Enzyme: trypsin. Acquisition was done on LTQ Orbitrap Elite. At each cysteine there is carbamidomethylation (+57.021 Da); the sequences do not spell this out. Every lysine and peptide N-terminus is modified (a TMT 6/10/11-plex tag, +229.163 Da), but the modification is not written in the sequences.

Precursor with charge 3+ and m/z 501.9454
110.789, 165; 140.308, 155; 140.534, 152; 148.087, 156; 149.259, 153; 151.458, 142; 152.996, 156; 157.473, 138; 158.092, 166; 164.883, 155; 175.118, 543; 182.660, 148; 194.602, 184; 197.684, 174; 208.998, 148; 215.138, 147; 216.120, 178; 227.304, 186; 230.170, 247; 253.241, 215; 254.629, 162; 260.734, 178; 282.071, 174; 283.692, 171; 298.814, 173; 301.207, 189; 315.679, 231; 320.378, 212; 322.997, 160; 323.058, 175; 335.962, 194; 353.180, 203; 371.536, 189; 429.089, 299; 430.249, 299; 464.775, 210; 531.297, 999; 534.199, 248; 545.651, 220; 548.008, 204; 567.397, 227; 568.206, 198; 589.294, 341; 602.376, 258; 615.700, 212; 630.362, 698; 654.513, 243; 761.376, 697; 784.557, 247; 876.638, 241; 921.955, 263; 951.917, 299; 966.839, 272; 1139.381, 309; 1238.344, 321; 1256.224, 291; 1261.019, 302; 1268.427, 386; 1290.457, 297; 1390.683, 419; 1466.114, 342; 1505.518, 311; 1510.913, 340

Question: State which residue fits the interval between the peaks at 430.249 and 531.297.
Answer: The difference is 101.048, which corresponds to threonine (T), residue mass 101.048.

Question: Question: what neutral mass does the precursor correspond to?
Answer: Neutral mass: 1502.814 Da; formula: (m/z − 1.00728) × 3.

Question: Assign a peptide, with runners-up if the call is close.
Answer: AETVITADEGIR
Posterior probability: 0.99

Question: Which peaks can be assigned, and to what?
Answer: 158.092 -> y1-NH3; 175.118 -> y1; 230.170 -> intact tag; 301.207 -> b1; 430.249 -> b2; 531.297 -> b3; 589.294 -> y5; 630.362 -> b4; 761.376 -> y7

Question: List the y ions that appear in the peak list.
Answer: y1, y5 and y7.

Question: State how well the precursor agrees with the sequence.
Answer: The calculated m/z comes out at 501.9454, for an error of 0.0 ppm.